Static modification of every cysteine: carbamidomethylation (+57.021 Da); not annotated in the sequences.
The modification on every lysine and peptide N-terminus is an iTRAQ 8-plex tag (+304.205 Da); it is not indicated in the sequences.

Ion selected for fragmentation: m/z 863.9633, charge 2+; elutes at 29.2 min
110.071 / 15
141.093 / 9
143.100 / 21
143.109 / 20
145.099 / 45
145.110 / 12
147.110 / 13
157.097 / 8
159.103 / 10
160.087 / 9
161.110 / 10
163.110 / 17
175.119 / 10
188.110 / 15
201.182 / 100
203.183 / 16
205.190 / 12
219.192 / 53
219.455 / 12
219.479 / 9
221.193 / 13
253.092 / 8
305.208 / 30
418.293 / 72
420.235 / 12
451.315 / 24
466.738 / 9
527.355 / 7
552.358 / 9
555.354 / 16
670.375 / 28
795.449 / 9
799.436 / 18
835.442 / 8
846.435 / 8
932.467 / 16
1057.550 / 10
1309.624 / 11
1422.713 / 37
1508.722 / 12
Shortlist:
  LHDFDENTK [99%]
Molecular formula: C62[13C]14H119N19[15N]2O24
Calculated mass: 1725.9147 Da
Precursor mass error: -1.5 ppm
Matched intensity: 36%
Protein match: Nucleosome assembly protein 1-like 4 (C7M84_011268, A0A423T1L6)
Protein positions: 127-135
Observed mass: 1725.912 Da
What each peak is: {"b1": 418.293, "tag ion": 305.208, "b3": 670.375, "y1": 451.315, "b4-H2O": 799.436, "b5": 932.467, "b2": 555.354, "Imm-H": 110.071, "y8": 1309.624, "y6": 1057.550, "y4": 795.449, "y2": 552.358, "b5++": 466.738, "a2": 527.355}

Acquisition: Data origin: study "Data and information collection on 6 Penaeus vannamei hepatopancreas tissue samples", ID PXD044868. The sample was prepared from Penaeus vannamei. Conditions of this sample: material: hepatopancreas; treatment: white spot syndrome virus infection; time: 12 h post infection. Digest: trypsin. Acquisition instrument: Q Exactive HF.